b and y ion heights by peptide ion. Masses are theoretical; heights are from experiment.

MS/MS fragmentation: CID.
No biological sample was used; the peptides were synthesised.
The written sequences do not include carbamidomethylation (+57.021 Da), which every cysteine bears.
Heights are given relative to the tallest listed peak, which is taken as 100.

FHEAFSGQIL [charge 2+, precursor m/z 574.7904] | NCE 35
1017.479; 11 b9+
904.395; 55 b8+
776.336; 2 b7+
719.315; 6 b6+
664.366; 3 y6+
632.283; 13 b5+
517.298; 10 y5+
509.243; 100 b9++
501.256; 3 y9++
485.214; 4 b4+
452.701; 20 b8++
430.266; 4 y4+
414.177; 1 b3+
373.245; 1 y3+
285.135; 2 b2+
245.186; 12 y2+

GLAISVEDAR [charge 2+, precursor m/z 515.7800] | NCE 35
860.447; 18 y8+
856.441; 2 b9+
789.410; 23 y7+
785.404; 7 b8+
676.326; 100 y6+
670.377; 5 b7+
589.294; 25 y5+
541.334; 11 b6+
490.226; 27 y4+
487.269; 5 y9++
442.266; 16 b5+
430.727; 14 y8++
395.209; 5 y7++
361.183; 9 y3+
355.234; 30 b4+
246.156; 7 y2+
242.150; 26 b3+
175.119; 4 y1+
171.113; 6 b2+

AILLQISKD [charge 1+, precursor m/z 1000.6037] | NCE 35
929.567; 3 y8+
867.566; 37 b8+
816.483; 50 y7+
739.471; 57 b7+
703.398; 40 y6+
652.439; 100 b6+
590.314; 25 y5+
539.355; 97 b5+
462.256; 16 y4+
411.297; 45 b4+
349.172; 4 y3+
298.213; 27 b3+

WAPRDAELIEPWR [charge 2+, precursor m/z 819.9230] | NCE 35
1464.727; 9 b12+
1278.648; 1 b11+
1181.595; 100 b10+
1128.568; 17 y9+
1052.552; 16 b9+
1013.541; 30 y8+
942.504; 5 y7+
939.468; 8 b8+
826.384; 15 b7+
813.462; 22 y6+
726.883; 5 y12++
700.378; 7 y5+
697.342; 5 b6+
691.365; 25 y11++
642.838; 1 y10++
626.305; 24 b5+
587.294; 8 y4+
511.278; 4 b4+
470.238; 1 b8++
458.251; 58 y3+
361.198; 1 y2+

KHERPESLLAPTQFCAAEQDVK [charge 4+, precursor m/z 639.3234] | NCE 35
1067.483; 9 y9+
1033.510; 2 b18++
977.516; 2 b8+
968.989; 2 b17++
933.470; 6 b16++
920.414; 16 y8+
897.951; 2 b15++
889.443; 2 y16++
864.432; 2 b7+
845.927; 2 y15++
817.936; 19 b14++
809.397; 18 y21+++
803.394; 100 b21+++
789.385; 2 y14++
777.400; 4 b6+
770.371; 21 b20+++
763.711; 2 y20+++
760.384; 22 y7+
744.402; 33 b13++
732.843; 17 y13++
720.697; 2 y19+++
697.324; 3 y12++
689.346; 36 y6+
680.373; 8 b12++
646.328; 7 b17+++
629.849; 37 b11++
622.649; 20 b16+++
618.309; 23 y5+
598.970; 32 b15+++
598.274; 4 y10++
581.322; 22 b10++
551.305; 14 b4+
545.804; 30 b9++
534.245; 18 y9++
496.604; 6 b13+++
489.267; 7 y4+
460.711; 8 y8++
453.917; 5 b12+++
420.235; 1 b11+++
380.695; 2 y7++
361.208; 4 y3+
345.177; 1 y6++
309.658; 1 y5++
276.156; 1 b4++
246.181; 2 y2+

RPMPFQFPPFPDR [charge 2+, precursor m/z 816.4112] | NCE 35
1475.714; 40 y12+
1457.703; 100 b12+
1378.661; 8 y11+
1342.677; 1 b11+
1247.621; 34 y10+
1245.624; 41 b10+
1150.568; 4 y9+
1098.555; 5 b9+
1003.500; 5 y8+
1001.503; 7 b8+
904.450; 35 b7+
875.441; 22 y7+
757.381; 16 b6+
738.361; 19 y12++
729.355; 15 b12++
728.373; 42 y6+
689.834; 9 y11++
671.842; 7 b11++
631.320; 9 y5+
629.323; 11 b5+
624.314; 12 y10++
623.315; 7 b10++
549.781; 9 b9++
534.267; 4 y4+
502.253; 2 y8++
501.255; 4 b8++
482.254; 2 b4+
452.729; 1 b7++
438.224; 2 y7++
387.199; 9 y3+
385.202; 8 b3+
290.146; 2 y2+
254.161; 2 b2+

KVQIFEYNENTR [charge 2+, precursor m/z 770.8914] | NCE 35
1412.680; 16 y11+
1366.664; 2 b11+
1313.612; 36 y10+
1265.616; 3 b10+
1185.553; 43 y9+
1151.573; 6 b9+
1072.469; 100 y8+
1022.531; 3 b8+
925.401; 47 y7+
908.488; 8 b7+
796.358; 45 y6+
745.424; 15 b6+
706.844; 4 y11++
657.310; 3 y10++
633.295; 21 y5+
616.382; 11 b5+
536.738; 1 y8++
519.252; 9 y4+
469.313; 9 b4+
390.210; 9 y3+
373.216; 1 b6++
356.229; 3 b3+
276.167; 2 y2+
228.171; 2 b2+

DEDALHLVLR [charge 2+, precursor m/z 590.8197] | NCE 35
1006.520; 9 b9+
936.562; 16 y8+
893.436; 13 b8+
821.536; 14 y7+
794.368; 17 b7+
750.498; 38 y6+
681.284; 21 b6+
637.414; 100 y5+
544.225; 9 b5+
533.306; 37 y9++
503.764; 4 b9++
500.355; 46 y4+
468.785; 42 y8++
431.141; 23 b4+
411.271; 19 y7++
387.271; 24 y3+
375.753; 4 y6++
360.104; 25 b3+
319.211; 13 y5++
288.203; 11 y2+
245.077; 9 b2+
175.119; 3 y1+

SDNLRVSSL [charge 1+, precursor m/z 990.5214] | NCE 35
859.427; 12 b8+
788.462; 100 y7+
772.395; 2 b7+
685.363; 2 b6+
674.420; 3 y6+
586.294; 8 b5+
561.336; 8 y5+
430.193; 2 b4+
405.234; 1 y4+

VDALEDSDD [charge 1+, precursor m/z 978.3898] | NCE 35
879.321; 1 y8+
845.352; 100 b8+
764.294; 18 y7+
730.325; 26 b7+
693.257; 17 y6+
643.293; 29 b6+
580.173; 20 y5+
528.266; 29 b5+
451.131; 5 y4+
399.224; 2 b4+
286.140; 1 b3+

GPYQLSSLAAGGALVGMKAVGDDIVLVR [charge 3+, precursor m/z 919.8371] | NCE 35
1471.830; 1 y14+
1385.742; 2 b15+
1372.762; 4 y13+
1315.740; 2 y12+
1302.215; 7 y26++
1286.674; 1 b14+
1242.662; 1 b26++
1220.683; 17 y25++
1184.700; 3 y11+
1173.590; 1 b13+
1156.654; 44 y24++
1102.553; 4 b12+
1100.112; 100 y23++
1080.044; 2 b23++
1056.605; 45 y10+
1045.531; 3 b11+
1022.530; 2 b22++
1013.080; 27 y21++
988.510; 6 b10+
985.568; 7 y9+
956.538; 67 y20++
936.506; 2 b20++
886.499; 28 y8+
885.501; 45 y18++
856.990; 14 y17++
846.436; 7 b8+
829.478; 9 y7+
828.479; 9 y16++
792.961; 3 y15++
736.419; 6 y14++
733.352; 3 b7+
714.451; 5 y6+
686.884; 10 y13++
658.374; 2 y12++
646.320; 3 b6+
599.424; 5 y5+
592.854; 2 y11++
559.287; 8 b5+
486.340; 1 y4+
446.203; 5 b4+
387.271; 2 y3+
318.145; 1 b3+